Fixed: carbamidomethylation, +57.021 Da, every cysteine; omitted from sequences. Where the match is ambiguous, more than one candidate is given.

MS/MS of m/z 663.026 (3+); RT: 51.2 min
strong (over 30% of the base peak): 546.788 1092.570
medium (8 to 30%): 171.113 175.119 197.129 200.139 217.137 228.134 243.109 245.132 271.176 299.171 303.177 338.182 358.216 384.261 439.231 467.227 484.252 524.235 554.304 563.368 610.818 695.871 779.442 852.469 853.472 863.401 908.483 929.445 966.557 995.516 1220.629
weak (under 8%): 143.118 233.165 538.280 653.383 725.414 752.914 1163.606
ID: GAQNLLGLGAPSETDFIKR
Confidence in the match: 0.99
Calculated monoisotopic mass: 1986.0534 Da
Protein match: Signal peptidase I (FRAAL5788, Q0RDP6)
Location: 223-241
Observed mass: 1986.056 Da
Order not fixed by the main ion series: G1-L5, G7-L8, T14-D15, F16-K18
Ion assignments:
143.12 int. LG-CO
171.11 int. LG
175.12 y1
200.14 y3-NH3²⁺
228.13 int. NL
243.11 int. QN
299.17 int. GLGA
467.23 b5-NH3
484.25 b5
538.28 y9-NH3²⁺
546.79 y9²⁺
563.37 y4
610.82 y11²⁺
695.87 y13²⁺
779.44 y6
908.48 y7
995.52 y8
1092.57 y9
1163.61 y10
1220.63 y11

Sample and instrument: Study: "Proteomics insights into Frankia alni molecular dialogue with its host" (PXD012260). Organism of origin: Frankia alni ACN14a. Proteomic profiling of the nitrogen-fixing actinobacterium Frankia alni ACN14a to define proteins involved in its molecular dialogue with its actinorhizal plant host. Conditions of this sample: strain: ACN14a. Digestion: trypsin. The mass spectrometer was Q Exactive.